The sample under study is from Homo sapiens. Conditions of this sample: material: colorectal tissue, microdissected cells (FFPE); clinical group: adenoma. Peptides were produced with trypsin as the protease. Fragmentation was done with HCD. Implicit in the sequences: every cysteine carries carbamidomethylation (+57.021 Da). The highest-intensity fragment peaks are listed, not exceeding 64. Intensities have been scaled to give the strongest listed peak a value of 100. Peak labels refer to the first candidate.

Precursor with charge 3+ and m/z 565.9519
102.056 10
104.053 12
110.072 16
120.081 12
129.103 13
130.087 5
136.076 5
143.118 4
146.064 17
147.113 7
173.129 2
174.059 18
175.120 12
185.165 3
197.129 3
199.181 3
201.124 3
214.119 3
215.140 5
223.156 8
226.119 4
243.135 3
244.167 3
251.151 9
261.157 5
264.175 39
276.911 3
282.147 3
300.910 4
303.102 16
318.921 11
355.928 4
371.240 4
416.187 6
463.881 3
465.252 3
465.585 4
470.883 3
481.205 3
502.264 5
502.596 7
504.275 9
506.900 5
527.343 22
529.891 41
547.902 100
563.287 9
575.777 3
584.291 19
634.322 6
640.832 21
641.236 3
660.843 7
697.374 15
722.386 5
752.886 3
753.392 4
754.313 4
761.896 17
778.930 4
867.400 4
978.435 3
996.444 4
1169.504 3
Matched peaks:
264.18	y4++
527.34	y4
640.83	y10++
584.29	y9++
174.06	b1
146.06	a1
761.90	y12++
303.10	b2
110.07	H immonium
697.37	y11++
104.05	M immonium
175.12	y1
102.06	E immonium
504.28	y8++
416.19	b3
215.14	EL-CO internal
753.39	y12-H2O++ isotope
465.59	y11+++ isotope
752.89	y12-H2O++
481.21	HEVD internal
465.25	y11+++
197.13	PV internal
243.14	EL internal
575.78	y9-NH3++
1169.50	b9
Call: [+42.0106]-MELLCHEVDPVRR 99%
Calculated mass: 1694.8232 Da
Error: +6.3 ppm
Share of listed intensity explained: 46%
Backbone bonds with an ion: 7 of 12
Protein's organism: Homo sapiens